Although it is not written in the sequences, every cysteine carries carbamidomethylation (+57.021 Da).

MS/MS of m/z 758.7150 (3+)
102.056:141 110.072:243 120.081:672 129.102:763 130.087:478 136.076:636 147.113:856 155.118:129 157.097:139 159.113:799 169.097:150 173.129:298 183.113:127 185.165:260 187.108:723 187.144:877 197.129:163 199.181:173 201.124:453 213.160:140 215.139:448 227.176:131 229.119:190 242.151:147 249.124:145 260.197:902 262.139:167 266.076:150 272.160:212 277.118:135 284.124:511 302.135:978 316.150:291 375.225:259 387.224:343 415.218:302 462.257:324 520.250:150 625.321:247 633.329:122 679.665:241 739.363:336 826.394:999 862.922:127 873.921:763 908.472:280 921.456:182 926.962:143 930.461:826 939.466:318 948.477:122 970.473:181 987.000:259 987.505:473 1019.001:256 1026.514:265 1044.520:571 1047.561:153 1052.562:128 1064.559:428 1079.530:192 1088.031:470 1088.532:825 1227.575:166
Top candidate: VSDLISRFEGGSSLSNYSDLK, probability 99%
Calculated monoisotopic mass: 2273.1176 Da; Mass error: +2.5 ppm; Share of listed intensity explained: 75%; Backbone bonds with an ion: 14 of 20; From protein: FYVE, RhoGEF and PH domain-containing protein 4 (FGD4, Q96M96); Measured neutral mass: 2273.123 Da
Explained peaks: 147.113 is y1 | 260.197 is y2 | 375.225 is y3 | 462.257 is y4 | 625.321 is y5 | 739.363 is y6 | 826.394 is y7 | 1026.514 is y9 | 1227.575 is y12 | 873.921 is y16^2 | 930.461 is y17^2 | 987.000 is y18^2 | 1044.520 is y19^2 | 1088.031 is y20^2 | 187.108 is b2 | 302.135 is b3 | 415.218 is b4 | 129.102 is y1-18 | 130.087 is y1-17 | 1079.530 is y20-17^2 | 169.097 is b2-18 | 284.124 is b3-18 | 159.113 is a2 | 387.224 is a4 | 173.129 is internal-IS-28 | 183.113 is internal-IS-18 | 199.181 is internal-LI-28 | 201.124 is internal-IS | 227.176 is internal-LI | 229.119 is internal-DL | 249.124 is internal-FE-28 | 277.118 is internal-FE | 316.150 is internal-SDL | 520.250 is internal-SRFE | 102.056 is imm E | 120.081 is imm F | 136.076 is imm Y | 987.505 is y18^2+i | 1088.532 is y20^2+i

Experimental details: The analysed material came from Homo sapiens. For digestion, trypsin was used. Fragment ions were generated by HCD.